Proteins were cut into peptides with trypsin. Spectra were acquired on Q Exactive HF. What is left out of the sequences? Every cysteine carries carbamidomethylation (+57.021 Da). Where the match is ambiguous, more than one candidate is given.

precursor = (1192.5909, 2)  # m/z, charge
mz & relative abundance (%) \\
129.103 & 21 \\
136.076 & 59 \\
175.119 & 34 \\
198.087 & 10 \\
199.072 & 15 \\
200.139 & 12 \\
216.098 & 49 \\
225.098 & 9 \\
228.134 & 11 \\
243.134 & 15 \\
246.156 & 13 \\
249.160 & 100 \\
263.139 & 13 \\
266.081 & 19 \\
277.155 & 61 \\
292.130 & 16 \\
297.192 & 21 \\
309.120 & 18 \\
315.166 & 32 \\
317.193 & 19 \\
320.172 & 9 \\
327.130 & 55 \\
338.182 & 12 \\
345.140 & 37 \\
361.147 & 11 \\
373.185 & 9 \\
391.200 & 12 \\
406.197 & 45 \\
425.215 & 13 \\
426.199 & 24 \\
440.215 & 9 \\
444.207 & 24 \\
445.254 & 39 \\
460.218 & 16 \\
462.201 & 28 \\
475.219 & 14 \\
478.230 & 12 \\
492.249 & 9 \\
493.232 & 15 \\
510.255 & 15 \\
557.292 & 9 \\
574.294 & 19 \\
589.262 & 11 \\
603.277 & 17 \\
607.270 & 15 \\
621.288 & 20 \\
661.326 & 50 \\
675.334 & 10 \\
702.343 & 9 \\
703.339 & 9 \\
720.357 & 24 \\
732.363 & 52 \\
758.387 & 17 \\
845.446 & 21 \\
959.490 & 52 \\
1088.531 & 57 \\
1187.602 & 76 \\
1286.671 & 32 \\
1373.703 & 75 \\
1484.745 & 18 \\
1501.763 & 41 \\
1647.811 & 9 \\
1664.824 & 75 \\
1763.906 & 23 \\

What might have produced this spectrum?
  YIESQVYQSVVENLASEQAAR, confident, 99%

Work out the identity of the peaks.
175.119 -> y1 | 246.156 -> y2 | 317.193 -> y3 | 445.254 -> y4 | 574.294 -> y5 | 661.326 -> y6 | 732.363 -> y7 | 845.446 -> y8 | 959.490 -> y9 | 1088.531 -> y10 | 1187.602 -> y11 | 1286.671 -> y12 | 1373.703 -> y13 | 1501.763 -> y14 | 1664.824 -> y15 | 1763.906 -> y16 | 277.155 -> b2 | 406.197 -> b3 | 493.232 -> b4 | 621.288 -> b5 | 720.357 -> b6 | 1484.745 -> y14-NH3 | 1647.811 -> y15-NH3 | 475.219 -> b4-H2O | 603.277 -> b5-H2O | 702.343 -> b6-H2O | 249.160 -> a2 | 198.087 -> int SQ-H2O | 200.139 -> int QV-CO | 216.098 -> int SQ | 228.134 -> int QV | 243.134 -> int IE | 263.139 -> int VY | 292.130 -> int YQ | 315.166 -> int SQV | 327.130 -> int ESQ-H2O | 345.140 -> int ESQ | 391.200 -> int QVY | 444.207 -> int ESQV | 478.230 -> int SQVY | 136.076 -> immonium Y

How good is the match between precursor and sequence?
Since the calculated m/z is 1192.5901, the error works out to +0.7 ppm.